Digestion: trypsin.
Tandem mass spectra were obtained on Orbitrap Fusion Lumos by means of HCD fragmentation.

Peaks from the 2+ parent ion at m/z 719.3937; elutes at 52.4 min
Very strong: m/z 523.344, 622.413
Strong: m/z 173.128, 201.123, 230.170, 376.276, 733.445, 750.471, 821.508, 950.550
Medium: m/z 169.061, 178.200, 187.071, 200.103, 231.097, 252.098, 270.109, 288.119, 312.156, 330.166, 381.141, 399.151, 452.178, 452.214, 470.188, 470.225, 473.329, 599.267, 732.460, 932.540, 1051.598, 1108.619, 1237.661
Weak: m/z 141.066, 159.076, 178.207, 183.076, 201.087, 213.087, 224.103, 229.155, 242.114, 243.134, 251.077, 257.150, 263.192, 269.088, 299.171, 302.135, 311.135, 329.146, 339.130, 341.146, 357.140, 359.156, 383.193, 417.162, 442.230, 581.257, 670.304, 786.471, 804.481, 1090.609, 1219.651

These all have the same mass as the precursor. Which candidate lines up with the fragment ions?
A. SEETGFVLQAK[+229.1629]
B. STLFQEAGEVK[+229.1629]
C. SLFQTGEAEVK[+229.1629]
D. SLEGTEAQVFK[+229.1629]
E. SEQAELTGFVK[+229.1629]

Chosen: D (SLEGTEAQVFK[+229.1629]). Matched b and y ions per candidate: 1 for A, 1 for B, 5 for C, 11 for D and 2 for E.

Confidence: confident
Explained peaks: 376.28 -> y1; 523.34 -> y2; 622.41 -> y3; 750.47 -> y4; 821.51 -> y5; 950.55 -> y6; 1051.60 -> y7; 1108.62 -> y8; 1237.66 -> y9; 201.12 -> b2; 330.17 -> b3; 732.46 -> y4-H2O; 733.45 -> y4-NH3; 804.48 -> y5-NH3; 932.54 -> y6-H2O; 1090.61 -> y8-H2O; 1219.65 -> y9-H2O; 312.16 -> b3-H2O; 470.23 -> b5-H2O; 599.27 -> b6-H2O; 670.30 -> b7-H2O; 173.13 -> a2; 141.07 -> internal GT-H2O; 159.08 -> internal GT; 169.06 -> internal EG-H2O; 183.08 -> internal EA-H2O; 187.07 -> internal EG; 200.10 -> internal AQ; 201.09 -> internal EA; 213.09 -> internal TE-H2O; 231.10 -> internal TE; 243.13 -> internal LE; 270.11 -> internal EGT-H2O; 288.12 -> internal EGT; 299.17 -> internal AQV; 302.14 -> internal TEA; 311.14 -> internal EAQ-H2O; 329.15 -> internal EAQ; 359.16 -> internal GTEA; 417.16 -> internal EGTE; 230.17 -> tag ion